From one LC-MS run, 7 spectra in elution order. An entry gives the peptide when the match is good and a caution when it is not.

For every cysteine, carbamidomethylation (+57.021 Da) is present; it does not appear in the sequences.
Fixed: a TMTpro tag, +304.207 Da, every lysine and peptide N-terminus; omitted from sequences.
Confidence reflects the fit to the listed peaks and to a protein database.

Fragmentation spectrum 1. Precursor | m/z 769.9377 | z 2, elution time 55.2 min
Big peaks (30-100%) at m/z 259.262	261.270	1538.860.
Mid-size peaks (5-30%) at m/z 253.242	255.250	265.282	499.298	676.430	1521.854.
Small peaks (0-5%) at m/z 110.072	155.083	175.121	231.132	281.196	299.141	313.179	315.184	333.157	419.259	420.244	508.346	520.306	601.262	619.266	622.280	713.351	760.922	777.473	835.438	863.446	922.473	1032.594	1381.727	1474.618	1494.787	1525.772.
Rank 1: DSPSATPAGK (confidence 0.85); alternatively another sequence or form (confidence 0.15)
Calculated monoisotopic mass: 1537.8597 Da
Identified fragments: 420.244 = b1; 508.346 = y2; 676.430 = y4; 760.922 = precursor-H2O++; 777.473 = y5; 863.446 = b6; 1032.594 = y8; 1538.860 = precursor

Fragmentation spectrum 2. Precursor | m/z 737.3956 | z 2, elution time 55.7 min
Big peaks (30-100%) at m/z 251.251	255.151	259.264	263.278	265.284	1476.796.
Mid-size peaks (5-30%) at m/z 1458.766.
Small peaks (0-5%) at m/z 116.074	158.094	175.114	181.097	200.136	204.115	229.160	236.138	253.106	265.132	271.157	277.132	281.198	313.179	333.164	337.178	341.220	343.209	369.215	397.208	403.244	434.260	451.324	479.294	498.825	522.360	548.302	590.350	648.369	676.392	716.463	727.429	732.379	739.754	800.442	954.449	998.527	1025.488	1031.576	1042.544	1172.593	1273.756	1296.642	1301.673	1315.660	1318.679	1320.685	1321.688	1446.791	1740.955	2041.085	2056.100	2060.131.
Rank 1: none found

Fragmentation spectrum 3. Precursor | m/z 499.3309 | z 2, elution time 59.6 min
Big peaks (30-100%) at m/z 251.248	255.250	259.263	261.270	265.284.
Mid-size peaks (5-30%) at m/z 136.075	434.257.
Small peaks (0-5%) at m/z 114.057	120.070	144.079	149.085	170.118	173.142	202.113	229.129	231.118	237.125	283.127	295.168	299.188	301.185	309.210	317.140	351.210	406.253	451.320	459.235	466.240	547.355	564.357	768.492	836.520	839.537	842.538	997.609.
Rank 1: not identified

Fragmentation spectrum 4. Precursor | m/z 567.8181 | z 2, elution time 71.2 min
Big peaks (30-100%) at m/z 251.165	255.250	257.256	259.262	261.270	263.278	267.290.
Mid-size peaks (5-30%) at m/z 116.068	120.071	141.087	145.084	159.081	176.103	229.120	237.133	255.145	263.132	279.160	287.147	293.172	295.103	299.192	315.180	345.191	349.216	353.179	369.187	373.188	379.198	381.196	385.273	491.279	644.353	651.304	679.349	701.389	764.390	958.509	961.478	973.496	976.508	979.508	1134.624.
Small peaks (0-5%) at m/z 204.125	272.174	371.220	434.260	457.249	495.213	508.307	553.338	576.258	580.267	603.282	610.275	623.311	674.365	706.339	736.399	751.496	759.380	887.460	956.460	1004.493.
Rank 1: no peptide assigned

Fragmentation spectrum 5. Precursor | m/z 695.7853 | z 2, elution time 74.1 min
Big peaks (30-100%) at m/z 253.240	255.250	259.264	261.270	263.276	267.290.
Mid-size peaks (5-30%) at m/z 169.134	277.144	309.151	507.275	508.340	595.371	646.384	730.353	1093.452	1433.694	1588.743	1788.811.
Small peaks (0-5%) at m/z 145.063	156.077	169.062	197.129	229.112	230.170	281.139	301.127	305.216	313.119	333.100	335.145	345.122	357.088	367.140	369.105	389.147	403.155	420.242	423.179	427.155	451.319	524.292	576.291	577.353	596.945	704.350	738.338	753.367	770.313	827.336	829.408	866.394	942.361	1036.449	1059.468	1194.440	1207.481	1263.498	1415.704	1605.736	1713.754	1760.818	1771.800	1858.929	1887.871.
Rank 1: unassigned

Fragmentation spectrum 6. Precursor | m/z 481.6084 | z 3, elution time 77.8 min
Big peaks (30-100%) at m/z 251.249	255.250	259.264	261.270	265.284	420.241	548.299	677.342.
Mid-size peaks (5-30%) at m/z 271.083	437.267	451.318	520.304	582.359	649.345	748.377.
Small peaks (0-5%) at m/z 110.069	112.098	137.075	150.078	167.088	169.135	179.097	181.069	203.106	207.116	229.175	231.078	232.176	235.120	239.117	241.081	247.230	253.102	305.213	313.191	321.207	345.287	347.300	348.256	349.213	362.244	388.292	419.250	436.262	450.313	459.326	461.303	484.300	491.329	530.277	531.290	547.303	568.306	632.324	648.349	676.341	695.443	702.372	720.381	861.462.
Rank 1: DQEALMK (confidence 0.98)
Calculated monoisotopic mass: 1441.8096 Da
Protein match: Myb-binding protein 1A isoform X3 (Mybbp1a, A0A9J7GDD4)
Position in protein: 150-156
Identified fragments: 305.213 = cleaved tag; 420.241 = b1; 451.318 = y1; 520.304 = a2; 548.299 = b2; 582.359 = y2; 649.345 = a3; 677.342 = b3; 695.443 = y3; 720.381 = a4; 748.377 = b4; 861.462 = b5

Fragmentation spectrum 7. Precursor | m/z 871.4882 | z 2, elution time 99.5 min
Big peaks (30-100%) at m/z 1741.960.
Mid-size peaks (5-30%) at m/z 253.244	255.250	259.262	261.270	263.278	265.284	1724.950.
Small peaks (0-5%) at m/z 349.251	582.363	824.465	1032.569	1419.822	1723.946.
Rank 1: LELEENQMK (confidence 0.85); alternatively another sequence or form (confidence 0.15)
Calculated monoisotopic mass: 1740.9577 Da
Identified fragments: 582.363 = y2; 824.465 = y4; 1032.569 = b6; 1741.960 = precursor

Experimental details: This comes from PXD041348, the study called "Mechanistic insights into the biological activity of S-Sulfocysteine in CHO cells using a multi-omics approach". Sample species: Cricetulus griseus. Experimental condition: run type: fraction series; strain: CHO-K1 GS; material: cells; extract: tryptic peptides, high pH reversed-phase fraction; fraction: fraction 2. Digestion enzyme: trypsin. Data acquired on timsTOF Pro.